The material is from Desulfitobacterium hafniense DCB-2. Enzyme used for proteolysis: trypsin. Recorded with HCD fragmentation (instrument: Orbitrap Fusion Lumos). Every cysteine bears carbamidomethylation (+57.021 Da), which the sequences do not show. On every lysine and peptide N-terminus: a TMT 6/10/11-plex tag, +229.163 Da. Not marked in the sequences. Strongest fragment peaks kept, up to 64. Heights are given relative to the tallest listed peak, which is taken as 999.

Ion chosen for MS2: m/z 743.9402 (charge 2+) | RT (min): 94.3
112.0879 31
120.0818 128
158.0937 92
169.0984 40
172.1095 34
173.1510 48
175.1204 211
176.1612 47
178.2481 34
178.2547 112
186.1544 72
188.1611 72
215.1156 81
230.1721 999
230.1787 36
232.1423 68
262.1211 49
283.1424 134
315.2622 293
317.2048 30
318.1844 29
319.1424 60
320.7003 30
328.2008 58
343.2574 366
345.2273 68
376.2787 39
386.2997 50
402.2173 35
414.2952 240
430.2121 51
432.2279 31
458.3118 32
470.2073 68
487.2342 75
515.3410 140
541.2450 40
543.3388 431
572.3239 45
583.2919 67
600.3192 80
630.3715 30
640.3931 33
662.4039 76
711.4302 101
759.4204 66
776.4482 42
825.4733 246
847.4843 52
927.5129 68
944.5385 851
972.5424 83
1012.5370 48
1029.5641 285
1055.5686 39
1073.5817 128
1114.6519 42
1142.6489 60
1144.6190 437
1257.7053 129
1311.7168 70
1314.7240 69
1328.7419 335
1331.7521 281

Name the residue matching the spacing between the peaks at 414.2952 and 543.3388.
A gap of 129.0436 fits glutamate (E), residue mass 129.0426.

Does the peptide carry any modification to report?
None to report.

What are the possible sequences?
IAEPANFGIIGR [high]

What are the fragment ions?
112.0879 (immonium R-NH3), 120.0818 (immonium F), 158.0937 (y1-NH3+), 169.0984 (PA internal), 175.1204 (y1+), 215.1156 (y2-NH3+), 230.1721 (cleaved tag), 232.1423 (y2+), 262.1211 (NF internal), 283.1424 (PAN internal), 315.2622 (a1+), 318.1844 (FGI internal), 319.1424 (NFG internal), 328.2008 (y3-NH3+), 343.2574 (b1+), 345.2273 (y3+), 386.2997 (a2+), 414.2952 (b2+), 430.2121 (PANF internal), 432.2279 (NFGI internal), 458.3118 (y4+), 487.2342 (PANFG internal), 515.3410 (a3+), 543.3388 (b3+), 600.3192 (PANFGI internal), 640.3931 (b4+), 662.4039 (y6+), 711.4302 (b5+), 759.4204 (y7-NH3+), 776.4482 (y7+), 825.4733 (b6+), 847.4843 (y8+), 927.5129 (y9-NH3+), 944.5385 (y9+), 972.5424 (b7+), 1012.5370 (b8-NH3+), 1029.5641 (b8+), 1055.5686 (y10-H2O+), 1073.5817 (y10+), 1114.6519 (a9+), 1142.6489 (b9+), 1144.6190 (y11+)

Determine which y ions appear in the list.
y1, y2, y3, y4, y6, y7, y8, y9, y10 and y11.